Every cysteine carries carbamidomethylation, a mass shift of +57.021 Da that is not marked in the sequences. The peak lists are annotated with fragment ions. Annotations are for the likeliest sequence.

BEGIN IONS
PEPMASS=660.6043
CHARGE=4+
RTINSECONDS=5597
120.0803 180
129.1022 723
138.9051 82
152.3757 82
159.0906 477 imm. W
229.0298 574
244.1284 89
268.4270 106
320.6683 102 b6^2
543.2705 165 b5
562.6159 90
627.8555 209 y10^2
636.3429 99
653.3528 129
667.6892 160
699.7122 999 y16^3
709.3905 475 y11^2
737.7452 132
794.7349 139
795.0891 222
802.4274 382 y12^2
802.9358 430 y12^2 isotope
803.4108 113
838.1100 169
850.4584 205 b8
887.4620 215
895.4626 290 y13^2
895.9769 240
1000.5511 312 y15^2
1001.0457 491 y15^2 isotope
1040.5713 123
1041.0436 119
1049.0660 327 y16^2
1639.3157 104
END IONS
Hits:
  KEGDLPPLWWYIVTRPRERPM | 90%
PTMs: none
Calculated mass: 2638.3842 Da
Precursor error: +1.5 ppm
Intensity explained: 56%
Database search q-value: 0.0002
Source protein: NADH dehydrogenase [ubiquinone] 1 beta subcomplex subunit 9 (NDUFB9, Q9Y6M9)
Neutral mass: 2638.388 Da

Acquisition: organism=Homo sapiens. The proteins underwent Lys-N digestion. The peptide ions were fragmented by HCD; the mass spectrometer was Orbitrap Eclipse.